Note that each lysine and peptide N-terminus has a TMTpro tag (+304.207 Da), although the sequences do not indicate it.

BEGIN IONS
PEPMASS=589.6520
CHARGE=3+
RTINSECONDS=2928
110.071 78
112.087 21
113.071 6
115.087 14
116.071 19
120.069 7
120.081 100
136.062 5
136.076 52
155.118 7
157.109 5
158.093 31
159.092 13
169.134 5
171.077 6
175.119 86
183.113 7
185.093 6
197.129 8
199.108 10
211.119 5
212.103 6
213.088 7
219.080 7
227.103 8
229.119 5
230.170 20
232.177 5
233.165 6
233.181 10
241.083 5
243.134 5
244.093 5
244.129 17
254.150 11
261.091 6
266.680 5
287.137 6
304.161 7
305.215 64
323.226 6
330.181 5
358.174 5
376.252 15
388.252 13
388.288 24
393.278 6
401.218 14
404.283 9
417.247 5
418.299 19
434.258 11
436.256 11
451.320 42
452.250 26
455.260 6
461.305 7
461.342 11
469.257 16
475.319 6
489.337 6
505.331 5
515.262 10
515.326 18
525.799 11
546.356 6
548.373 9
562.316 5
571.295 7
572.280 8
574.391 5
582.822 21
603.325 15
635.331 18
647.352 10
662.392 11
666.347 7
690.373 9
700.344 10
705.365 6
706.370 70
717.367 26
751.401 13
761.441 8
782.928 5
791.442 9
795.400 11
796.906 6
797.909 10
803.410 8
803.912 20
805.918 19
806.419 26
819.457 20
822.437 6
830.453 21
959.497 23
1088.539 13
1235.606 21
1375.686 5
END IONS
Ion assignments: 112.087 is Imm-R-NH3; 120.081 is Imm-F; 157.109 is y1-H2O; 158.093 is y1-NH3; 175.119 is y1; 266.680 is b2^2; 305.215 is whole tag; 358.174 is internal D[Dehydrated]LF; 376.252 is b1; 469.257 is b5^2; 515.262 is y4-NH3; 515.326 is b2-NH3; 525.799 is b6^2; 582.822 is b7^2; 603.325 is y5; 662.392 is b3-NH3; 700.344 is y6-NH3; 717.367 is y6; 791.442 is b4-NH3; 830.453 is y7; 959.497 is y8; 1088.539 is y9; 1235.606 is y10
Top candidate: ARFEELNAD[Dehydrated]LFR
Confidence: 85%
Mods: dehydration on D9 | Formula: C74[13C]7H124N20[15N]2O22 | Monoisotopic mass: 1765.9436 Da | Matched intensity: 37% | Bond coverage: 8 of 11

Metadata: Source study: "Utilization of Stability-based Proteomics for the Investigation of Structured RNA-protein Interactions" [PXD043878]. Sample species: Homo sapiens. Experimental condition: strain: LNCaP; material: nuclear lysate. The proteins were cleaved with trypsin. Fragmentation was carried out by HCD, with Orbitrap Exploris 480 as the instrument.